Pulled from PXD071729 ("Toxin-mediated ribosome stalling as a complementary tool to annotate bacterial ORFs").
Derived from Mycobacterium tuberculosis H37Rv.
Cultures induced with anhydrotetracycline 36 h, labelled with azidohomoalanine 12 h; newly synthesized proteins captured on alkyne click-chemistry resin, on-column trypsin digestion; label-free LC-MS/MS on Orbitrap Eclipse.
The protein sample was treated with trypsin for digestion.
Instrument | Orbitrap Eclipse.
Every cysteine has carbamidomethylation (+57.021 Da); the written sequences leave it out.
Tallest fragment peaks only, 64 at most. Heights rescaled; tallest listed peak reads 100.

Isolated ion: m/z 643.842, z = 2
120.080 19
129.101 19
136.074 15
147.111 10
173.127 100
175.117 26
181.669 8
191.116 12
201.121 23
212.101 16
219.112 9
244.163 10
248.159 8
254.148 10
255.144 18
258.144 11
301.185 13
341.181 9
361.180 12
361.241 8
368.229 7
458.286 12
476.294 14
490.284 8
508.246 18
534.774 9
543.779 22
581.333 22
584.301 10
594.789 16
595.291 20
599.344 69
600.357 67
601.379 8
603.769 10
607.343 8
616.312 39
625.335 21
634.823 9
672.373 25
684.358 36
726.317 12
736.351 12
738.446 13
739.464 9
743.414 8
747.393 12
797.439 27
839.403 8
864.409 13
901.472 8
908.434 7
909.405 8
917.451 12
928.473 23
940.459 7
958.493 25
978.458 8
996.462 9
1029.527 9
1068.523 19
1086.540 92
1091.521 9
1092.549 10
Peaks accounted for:
y1-H2O	129.101
y1	147.111
a2	173.127
b2	201.121
y2	248.159
b3	258.144
b4-H2O	341.181
y3	361.241
y4	490.284
y10-H2O²⁺	534.774
y10²⁺	543.779
y11-H2O²⁺	584.301
precursor-H2O²⁺	634.823
y6	684.358
y7	797.439
b9-H2O	908.434
y8	928.473
y9	1029.527
y10-H2O	1068.523
y10	1086.540
Match: TVGTMLGHELTK
Probability: 99%
PTMs: none
Share of listed intensity explained: 39%
From protein: Glutamate synthase [NADPH] large chain (gltB, P96218)
Organism: Mycobacterium tuberculosis